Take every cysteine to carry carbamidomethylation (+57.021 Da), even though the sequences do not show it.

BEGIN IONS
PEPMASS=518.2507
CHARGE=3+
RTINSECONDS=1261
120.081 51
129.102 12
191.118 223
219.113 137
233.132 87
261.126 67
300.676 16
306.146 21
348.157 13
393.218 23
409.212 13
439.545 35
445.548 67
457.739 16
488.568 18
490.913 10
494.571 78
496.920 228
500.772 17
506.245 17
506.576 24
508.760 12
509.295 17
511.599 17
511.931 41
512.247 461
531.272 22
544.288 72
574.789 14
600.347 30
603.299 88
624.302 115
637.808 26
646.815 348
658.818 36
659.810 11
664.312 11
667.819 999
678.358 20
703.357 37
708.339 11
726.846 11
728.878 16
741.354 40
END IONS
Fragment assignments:
m/z 120.081: imm F
m/z 129.102: y1-H2O
m/z 191.118: a2
m/z 219.113: b2
m/z 306.146: b3
m/z 445.548: y11+++
m/z 494.571: y12+++
m/z 500.772: y8++
m/z 512.247: prec-H2O+++
m/z 544.288: y9++
m/z 624.302: y10++
m/z 658.818: y11-H2O++
m/z 667.819: y11++
m/z 741.354: y12++
Call: AFSCSSSLIRHCK (highly likely, 90%)
Precursor error: +1.1 ppm | Bonds covered: 5 of 12 | Order not shown by the fragments: S6-K13

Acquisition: The sample: run type: standard. Fragmentation used: HCD. Sample: chemically synthesised peptides.